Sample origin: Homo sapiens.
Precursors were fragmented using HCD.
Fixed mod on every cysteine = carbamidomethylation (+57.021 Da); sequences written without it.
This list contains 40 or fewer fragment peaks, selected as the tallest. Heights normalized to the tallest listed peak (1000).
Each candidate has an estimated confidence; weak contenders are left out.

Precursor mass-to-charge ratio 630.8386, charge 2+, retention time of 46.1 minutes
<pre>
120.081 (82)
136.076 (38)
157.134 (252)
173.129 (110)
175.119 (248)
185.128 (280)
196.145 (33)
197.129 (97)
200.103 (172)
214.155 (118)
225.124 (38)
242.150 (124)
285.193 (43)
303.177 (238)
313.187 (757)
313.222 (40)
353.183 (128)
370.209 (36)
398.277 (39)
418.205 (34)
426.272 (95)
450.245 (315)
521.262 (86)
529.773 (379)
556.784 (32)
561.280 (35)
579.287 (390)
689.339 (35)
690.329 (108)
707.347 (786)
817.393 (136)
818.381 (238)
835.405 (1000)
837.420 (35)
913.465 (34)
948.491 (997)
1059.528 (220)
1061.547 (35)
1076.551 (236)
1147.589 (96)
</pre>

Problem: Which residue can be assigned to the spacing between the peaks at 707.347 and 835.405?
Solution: Observed difference: 128.058. Matching residue: glutamine (Q). Residue mass: 128.059.

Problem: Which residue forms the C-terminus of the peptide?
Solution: R (arginine).

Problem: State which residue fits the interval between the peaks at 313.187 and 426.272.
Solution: The separation is 113.085, consistent with leucine or isoleucine (L/I) at residue mass 113.084.

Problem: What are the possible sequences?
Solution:
#1 LAQLQQEFQR (firm)

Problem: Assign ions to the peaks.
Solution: 120.081 -> imm. F, 157.134 -> a2+, 175.119 -> y1+, 185.128 -> b2+, 200.103 -> internal AQ, 214.155 -> internal QL-CO, 242.150 -> internal QL, 285.193 -> a3+, 303.177 -> y2+, 313.187 -> b3+, 370.209 -> internal QLQ, 398.277 -> a4+, 418.205 -> y6++, 426.272 -> b4+, 450.245 -> y3+, 529.773 -> y8-H2O++, 561.280 -> y4-H2O+, 579.287 -> y4+, 689.339 -> y5-H2O+, 707.347 -> y5+, 817.393 -> y6-H2O+, 818.381 -> y6-NH3+, 835.405 -> y6+, 948.491 -> y7+, 1059.528 -> y8-NH3+, 1076.551 -> y8+, 1147.589 -> y9+

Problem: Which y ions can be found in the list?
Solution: y1, y2, y3, y4, y5, y6, y7, y8 and y9.

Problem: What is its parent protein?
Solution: Prefoldin subunit 6 (PFDN6, O15212), residues 108 to 117.

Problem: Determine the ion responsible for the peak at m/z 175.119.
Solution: The peak at m/z 175.119 is assigned to y1+, which represents the last residue (R), charge 1+.

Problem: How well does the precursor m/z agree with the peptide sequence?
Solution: The calculated m/z is 630.8384, so the error is +0.3 ppm.